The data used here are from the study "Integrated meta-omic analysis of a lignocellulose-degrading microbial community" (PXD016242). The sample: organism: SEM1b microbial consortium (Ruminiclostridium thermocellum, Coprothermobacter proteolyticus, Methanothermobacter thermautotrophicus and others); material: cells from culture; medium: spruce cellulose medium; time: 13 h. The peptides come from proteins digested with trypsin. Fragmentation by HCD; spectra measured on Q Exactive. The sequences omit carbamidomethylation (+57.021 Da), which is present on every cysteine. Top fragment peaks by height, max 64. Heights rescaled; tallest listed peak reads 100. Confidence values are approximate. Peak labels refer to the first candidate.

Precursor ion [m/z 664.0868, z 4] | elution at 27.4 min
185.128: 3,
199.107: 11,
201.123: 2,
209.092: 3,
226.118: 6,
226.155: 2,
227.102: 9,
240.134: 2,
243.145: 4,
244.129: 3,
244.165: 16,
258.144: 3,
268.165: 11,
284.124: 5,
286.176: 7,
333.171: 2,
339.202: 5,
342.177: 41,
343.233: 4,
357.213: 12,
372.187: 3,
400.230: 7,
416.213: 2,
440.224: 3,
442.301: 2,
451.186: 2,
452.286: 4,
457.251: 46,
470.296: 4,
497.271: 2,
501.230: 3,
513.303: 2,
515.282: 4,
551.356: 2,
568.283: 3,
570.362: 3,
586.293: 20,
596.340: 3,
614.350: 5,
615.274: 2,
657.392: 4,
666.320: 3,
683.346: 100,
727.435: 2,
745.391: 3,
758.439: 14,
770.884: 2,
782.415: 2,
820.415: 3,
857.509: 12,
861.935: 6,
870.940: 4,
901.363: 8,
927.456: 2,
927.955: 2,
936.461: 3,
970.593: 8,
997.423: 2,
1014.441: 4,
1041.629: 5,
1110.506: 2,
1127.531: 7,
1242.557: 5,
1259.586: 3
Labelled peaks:
- 199.107: internal PE-CO
- 201.123: internal VT
- 209.092: internal PE-H2O
- 226.118: b2-NH3
- 227.102: internal PE
- 240.134: internal KE-H2O
- 243.145: b2
- 244.129: internal DK
- 258.144: internal KE
- 284.124: internal PEG
- 333.171: y7-H2O^2
- 342.177: y7^2
- 357.213: internal IDK
- 372.187: b3
- 400.230: y4
- 440.224: y5-NH3
- 451.186: b8^2
- 457.251: y5
- 470.296: internal LIDK
- 501.230: b4
- 568.283: y6-H2O
- 586.293: y6
- 615.274: b5
- 666.320: y7-NH3
- 683.346: y7
- 770.884: b14^2
- 782.415: y8
- 820.415: b15^2
- 861.935: b16-H2O^2
- 870.940: b16^2
- 901.363: b8
- 927.456: b17-H2O^2
- 927.955: b17-NH3^2
- 936.461: b17^2
- 997.423: b9-NH3
- 1014.441: b9
- 1110.506: b10-NH3
- 1127.531: b10
- 1242.557: b11
Putative IDs:
1. NKEENGNDLIDKIGVTMVPEGPAGR, 99%
Mods: none | Formula: C111H185N33O40S | Calculated monoisotopic mass: 2652.3177 Da | Error: +0.1 ppm | Share of listed intensity explained: 73% | Backbone bonds with an ion: 16 of 24 | Species: Acetivibrio thermocellus | Observed mass: 2652.318 Da